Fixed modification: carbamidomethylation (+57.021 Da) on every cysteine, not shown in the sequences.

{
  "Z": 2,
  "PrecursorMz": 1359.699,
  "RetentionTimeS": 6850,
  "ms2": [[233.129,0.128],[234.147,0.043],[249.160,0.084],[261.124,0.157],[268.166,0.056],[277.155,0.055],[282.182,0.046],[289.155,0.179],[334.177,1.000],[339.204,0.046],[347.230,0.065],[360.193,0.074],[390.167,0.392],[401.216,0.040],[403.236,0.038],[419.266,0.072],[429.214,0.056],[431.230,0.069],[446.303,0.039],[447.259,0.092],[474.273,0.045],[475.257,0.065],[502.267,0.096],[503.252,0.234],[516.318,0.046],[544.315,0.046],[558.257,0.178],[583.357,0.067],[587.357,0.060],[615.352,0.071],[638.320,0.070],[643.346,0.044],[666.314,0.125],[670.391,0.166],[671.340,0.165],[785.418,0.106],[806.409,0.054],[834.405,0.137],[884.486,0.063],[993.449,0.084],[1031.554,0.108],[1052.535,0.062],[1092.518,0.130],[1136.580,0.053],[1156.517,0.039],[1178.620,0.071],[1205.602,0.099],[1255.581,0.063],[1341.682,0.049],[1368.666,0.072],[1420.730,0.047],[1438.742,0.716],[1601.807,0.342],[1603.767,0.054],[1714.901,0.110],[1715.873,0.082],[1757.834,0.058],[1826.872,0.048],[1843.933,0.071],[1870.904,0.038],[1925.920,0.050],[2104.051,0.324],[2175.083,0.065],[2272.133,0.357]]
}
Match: GLYLPAPYEIYPYFFVDSHVISK
Conf.: 0.99
Modified residues: none
Intensity explained: 76%
Bonds covered: 18 of 22
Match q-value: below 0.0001
Fragment ions:
233.129 → int. PY-28
234.147 → y2
249.160 → int. LY-28
261.124 → int. PY
277.155 → int. LY
282.182 → int. LPA
334.177 → b3
347.230 → y3
390.167 → int. PYE
419.266 → a4
429.214 → int. PAPY
446.303 → y4
447.259 → b4
503.252 → int. PYEI
516.318 → a5
544.315 → b5
558.257 → int. PAPYE
583.357 → y5
587.357 → a6
615.352 → b6
666.314 → int. PYEIY
670.391 → y6
671.340 → int. PAPYEI
785.418 → y7
884.486 → y8
1031.554 → y9
1052.535 → y17(2+)
1136.580 → y19(2+)
1178.620 → y10
1341.682 → y11
1420.730 → y12-18
1438.742 → y12
1601.807 → y13
1714.901 → y14
1843.933 → y15
2104.051 → y17
2175.083 → y18
2272.133 → y19

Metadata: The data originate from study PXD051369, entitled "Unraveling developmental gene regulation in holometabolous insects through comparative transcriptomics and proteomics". The sample was sourced from Bombyx mori. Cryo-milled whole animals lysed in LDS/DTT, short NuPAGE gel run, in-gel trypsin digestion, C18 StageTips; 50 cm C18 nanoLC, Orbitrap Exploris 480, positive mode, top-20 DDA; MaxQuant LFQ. The peptides come from proteins digested with trypsin. Instrument: Orbitrap Exploris 480, HCD.